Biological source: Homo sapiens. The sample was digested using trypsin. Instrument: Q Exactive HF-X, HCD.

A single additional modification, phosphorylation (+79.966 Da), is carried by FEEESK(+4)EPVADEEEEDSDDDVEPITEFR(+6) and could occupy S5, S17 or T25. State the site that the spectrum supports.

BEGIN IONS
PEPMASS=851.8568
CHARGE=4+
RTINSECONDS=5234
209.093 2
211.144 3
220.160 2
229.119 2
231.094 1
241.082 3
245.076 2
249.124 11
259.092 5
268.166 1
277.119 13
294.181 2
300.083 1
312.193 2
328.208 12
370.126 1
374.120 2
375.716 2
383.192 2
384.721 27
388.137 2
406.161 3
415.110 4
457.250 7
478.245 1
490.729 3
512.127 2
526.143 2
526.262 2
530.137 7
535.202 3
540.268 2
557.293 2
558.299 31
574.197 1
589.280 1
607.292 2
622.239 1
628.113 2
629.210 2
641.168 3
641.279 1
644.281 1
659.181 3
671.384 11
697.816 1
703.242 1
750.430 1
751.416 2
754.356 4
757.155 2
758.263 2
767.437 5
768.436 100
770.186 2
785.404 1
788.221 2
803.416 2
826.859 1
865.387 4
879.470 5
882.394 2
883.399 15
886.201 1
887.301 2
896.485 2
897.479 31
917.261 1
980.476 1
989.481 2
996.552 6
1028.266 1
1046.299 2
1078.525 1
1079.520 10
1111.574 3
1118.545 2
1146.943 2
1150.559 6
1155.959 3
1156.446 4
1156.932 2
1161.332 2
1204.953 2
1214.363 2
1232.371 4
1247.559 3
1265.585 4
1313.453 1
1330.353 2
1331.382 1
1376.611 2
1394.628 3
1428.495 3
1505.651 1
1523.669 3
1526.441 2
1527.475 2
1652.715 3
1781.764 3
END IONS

The modification resides on S17; written in full, FEEESK(+4)EPVADEEEEDS(ph)DDDVEPITEFR(+6). When tested against y4 at 558.299, y6 at 768.436 and y7 at 897.479, the placement at S17 holds and the placement at T25 does not. The ion evidence from b7 at 883.399, b9 at 1079.520 and b10 at 1150.559 matches a modified S17 and not a modification on S5.

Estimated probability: 99%
Peaks accounted for:
211.144 int(PI)
220.160 int(SK(+4))
229.119 int(VE)
241.082 int(EE-H2O)
245.076 int(DE)
249.124 a2
259.092 int(EE)
268.166 int(PVA)
277.119 b2
294.181 int(PIT-H2O)
312.193 int(PIT)
328.208 y2
370.126 int(EEE-H2O)
374.120 int(DEE)
375.716 y6-H2O^2+
383.192 int(PVAD)
384.721 y6^2+
388.137 int(EEE)
406.161 b3
457.250 y3
478.245 int(EESK(+4))
490.729 b8^2+
535.202 b4
540.268 b9^2+
558.299 y4
622.239 b5
641.279 int(PVADEE)
671.384 y5
697.816 b12^2+
750.430 y6-H2O
751.416 y6-NH3
754.356 b6
768.436 y6
826.859 b14^2+
865.387 b7-H2O
879.470 y7-H2O
883.399 b7
897.479 y7
996.552 y8
1079.520 b9
1111.574 y9
1150.559 b10
1265.585 b11
1376.611 b12-H2O
1394.628 b12
1505.651 b13-H2O
1523.669 b13
1652.715 b14
1781.764 b15